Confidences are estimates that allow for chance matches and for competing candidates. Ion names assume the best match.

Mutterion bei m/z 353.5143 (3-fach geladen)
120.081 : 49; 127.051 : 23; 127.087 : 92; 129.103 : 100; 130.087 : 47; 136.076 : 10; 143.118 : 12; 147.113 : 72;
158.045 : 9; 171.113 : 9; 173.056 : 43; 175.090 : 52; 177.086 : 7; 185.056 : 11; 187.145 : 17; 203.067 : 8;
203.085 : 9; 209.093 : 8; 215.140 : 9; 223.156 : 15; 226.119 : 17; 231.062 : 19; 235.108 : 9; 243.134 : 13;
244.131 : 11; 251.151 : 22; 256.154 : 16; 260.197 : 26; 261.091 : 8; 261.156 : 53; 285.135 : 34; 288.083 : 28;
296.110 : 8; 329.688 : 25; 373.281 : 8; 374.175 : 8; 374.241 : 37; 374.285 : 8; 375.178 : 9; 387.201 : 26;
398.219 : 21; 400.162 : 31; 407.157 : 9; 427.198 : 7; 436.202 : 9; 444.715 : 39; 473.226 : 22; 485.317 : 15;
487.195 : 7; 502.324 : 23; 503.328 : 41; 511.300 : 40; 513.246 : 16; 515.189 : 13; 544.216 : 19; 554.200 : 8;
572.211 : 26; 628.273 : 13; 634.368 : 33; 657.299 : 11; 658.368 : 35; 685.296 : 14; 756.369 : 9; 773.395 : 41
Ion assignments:
- 147.113: y1
- 261.156: y2
- 374.241: y3
- 511.300: y4
- 256.154: y4^2
- 658.368: y5
- 329.688: y5^2
- 773.395: y6
- 387.201: y6^2
- 444.715: y7^2
- 473.226: y8^2
- 171.113: b2
- 685.296: b6
- 129.103: y1-H2O
- 130.087: y1-NH3
- 244.131: y2-NH3
- 756.369: y6-NH3
- 436.202: y7-NH3^2
- 143.118: a2
- 657.299: a6
- 288.083: int(GN[Deamidated]D)
- 398.219: int(FHI)
- 400.162: int(DFH)
- 513.246: int(DFHI)
- 515.189: int(N[Deamidated]DFH)
- 120.081: F immonium
Call: LGN[Deamidated]DFHINK
Probability: 99%
Mods: deamidation on N3 | Chemical formula: C47H71N13O15 | Calculated monoisotopic mass: 1057.5193 Da | Cleavages seen: 8 of 8 | Order taken from the database: none

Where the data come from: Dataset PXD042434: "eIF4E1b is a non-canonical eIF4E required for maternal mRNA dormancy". The analysed material came from Danio rerio. Anti-GFP agarose immunoprecipitation from oocyte or embryo lysates, on-bead tryptic digestion; nanoLC (PepMap C18, 120 min gradient) on Orbitrap Exploris 480 or Orbitrap Eclipse with FAIMS, data-dependent acquisition. The peptides come from proteins digested with trypsin. Fragmentation | HCD.